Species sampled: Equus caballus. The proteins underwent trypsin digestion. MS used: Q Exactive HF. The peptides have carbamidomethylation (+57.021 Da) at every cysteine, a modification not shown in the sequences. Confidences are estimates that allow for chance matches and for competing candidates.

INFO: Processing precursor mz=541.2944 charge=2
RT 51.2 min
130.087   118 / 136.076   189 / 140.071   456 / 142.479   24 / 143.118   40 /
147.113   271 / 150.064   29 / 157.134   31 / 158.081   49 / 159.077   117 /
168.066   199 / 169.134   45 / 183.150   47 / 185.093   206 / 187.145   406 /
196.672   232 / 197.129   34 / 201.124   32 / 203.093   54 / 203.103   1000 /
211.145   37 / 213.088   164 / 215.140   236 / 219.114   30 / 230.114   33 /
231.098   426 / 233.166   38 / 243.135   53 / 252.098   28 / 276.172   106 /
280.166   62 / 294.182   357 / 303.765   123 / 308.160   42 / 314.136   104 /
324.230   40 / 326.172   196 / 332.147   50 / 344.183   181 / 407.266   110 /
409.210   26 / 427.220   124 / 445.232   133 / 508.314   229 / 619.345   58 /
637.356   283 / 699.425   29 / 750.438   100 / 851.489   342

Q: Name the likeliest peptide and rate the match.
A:
1) TETIETLFK (prob. 0.99)

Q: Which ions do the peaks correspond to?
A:
m/z 130.087: y1-NH3
m/z 147.113: y1
m/z 187.145: internal TI-CO
m/z 197.129: internal TI-H2O
m/z 203.103: a2
m/z 213.088: b2-H2O
m/z 215.140: internal TI
m/z 231.098: b2
m/z 243.135: internal IE
m/z 276.172: y2-H2O
m/z 294.182: y2
m/z 314.136: b3-H2O
m/z 326.172: internal ETI-H2O
m/z 332.147: b3
m/z 344.183: internal ETI
m/z 407.266: y3
m/z 427.220: b4-H2O
m/z 445.232: b4
m/z 508.314: y4
m/z 619.345: y5-H2O
m/z 637.356: y5
m/z 750.438: y6
m/z 851.489: y7

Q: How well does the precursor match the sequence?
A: theoretical_mz=541.2924; error=+3.7 ppm.